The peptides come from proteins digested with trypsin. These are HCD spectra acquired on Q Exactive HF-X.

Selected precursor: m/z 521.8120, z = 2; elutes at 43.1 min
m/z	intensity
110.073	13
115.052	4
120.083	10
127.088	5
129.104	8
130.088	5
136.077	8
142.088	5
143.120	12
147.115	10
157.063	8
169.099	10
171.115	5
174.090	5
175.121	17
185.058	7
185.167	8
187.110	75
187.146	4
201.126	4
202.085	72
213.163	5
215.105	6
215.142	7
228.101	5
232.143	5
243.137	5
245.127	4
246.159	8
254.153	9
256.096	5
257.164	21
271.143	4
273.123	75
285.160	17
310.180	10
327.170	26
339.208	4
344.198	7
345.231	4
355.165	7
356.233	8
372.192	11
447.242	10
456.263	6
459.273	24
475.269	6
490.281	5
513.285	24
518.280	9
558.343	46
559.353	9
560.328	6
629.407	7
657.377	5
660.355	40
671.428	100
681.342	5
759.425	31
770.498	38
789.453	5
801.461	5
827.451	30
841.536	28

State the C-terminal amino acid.
R, arginine.

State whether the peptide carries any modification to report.
No, nothing to report.

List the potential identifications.
SNAVLVNIGR
P(correct): 99%

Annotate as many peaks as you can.
| m/z | ion |
|---|---|
| 143.120 | internal-AV-CO |
| 171.115 | internal-AV |
| 174.090 | a2 |
| 175.121 | y1 |
| 185.058 | b2-NH3 |
| 185.167 | internal-VL-CO |
| 202.085 | b2 |
| 213.163 | internal-VL |
| 232.143 | y2 |
| 245.127 | a3 |
| 256.096 | b3-NH3 |
| 273.123 | b3 |
| 344.198 | a4 |
| 345.231 | y3 |
| 355.165 | b4-NH3 |
| 372.192 | b4 |
| 459.273 | y4 |
| 558.343 | y5 |
| 671.428 | y6 |
| 770.498 | y7 |
| 841.536 | y8 |
Likely interfering peptide: GGGIVFGPSPR, charge 2, m/z 522.29; its peaks: b2 115.052, b4 285.160, y4 456.263, y5 513.285, y6 660.355, y7 759.425